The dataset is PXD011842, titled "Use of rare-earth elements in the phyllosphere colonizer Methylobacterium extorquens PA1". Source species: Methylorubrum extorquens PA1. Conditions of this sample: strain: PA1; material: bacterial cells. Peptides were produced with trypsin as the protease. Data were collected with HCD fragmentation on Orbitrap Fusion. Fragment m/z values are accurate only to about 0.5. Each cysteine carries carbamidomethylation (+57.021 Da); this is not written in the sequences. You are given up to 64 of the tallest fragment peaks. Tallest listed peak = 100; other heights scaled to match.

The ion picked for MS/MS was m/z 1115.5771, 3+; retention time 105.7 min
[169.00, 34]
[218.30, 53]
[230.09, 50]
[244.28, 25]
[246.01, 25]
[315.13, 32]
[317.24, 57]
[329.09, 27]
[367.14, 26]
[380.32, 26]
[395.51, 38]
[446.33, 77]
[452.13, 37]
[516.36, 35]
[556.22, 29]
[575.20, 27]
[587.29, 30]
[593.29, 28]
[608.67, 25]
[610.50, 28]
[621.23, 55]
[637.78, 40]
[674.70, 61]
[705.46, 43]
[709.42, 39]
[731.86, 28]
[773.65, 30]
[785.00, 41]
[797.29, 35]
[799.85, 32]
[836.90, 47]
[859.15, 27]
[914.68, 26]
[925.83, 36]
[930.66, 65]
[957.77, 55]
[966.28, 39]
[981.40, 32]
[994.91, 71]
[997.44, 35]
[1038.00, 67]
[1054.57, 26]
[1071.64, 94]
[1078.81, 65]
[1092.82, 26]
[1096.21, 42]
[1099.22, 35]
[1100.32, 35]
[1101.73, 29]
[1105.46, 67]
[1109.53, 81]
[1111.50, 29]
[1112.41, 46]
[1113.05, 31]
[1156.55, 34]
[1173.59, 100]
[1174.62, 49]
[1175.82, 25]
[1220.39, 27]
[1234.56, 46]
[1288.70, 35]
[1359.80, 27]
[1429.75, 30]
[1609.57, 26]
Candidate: TQVTTGLLDAAPALVAVGCFSVGTNQVDLEAAR, highly likely
Modified residues: only the fixed ones
Formula: C144H238N40O49S
Calculated mass: 3343.7082 Da
Precursor mass error: +0.4 ppm
Bonds covered: 10 of 32
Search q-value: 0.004
Measured neutral mass: 3343.709 Da
Order not fixed by the main ion series: T1-Q2, T4-A11, P12-L14, V15-F20, S21-V22, G23-Q26, V27-L29, A32-R33
Peak assignments:
230.09,b2
246.01,y2
317.24,y3
329.09,b3
446.33,y4
773.65,y7
997.44,y19^2
1054.57,b11-17
1071.64,b11
1109.53,p-18^3
1173.59,y11
1174.62,y11 13C
1359.80,y13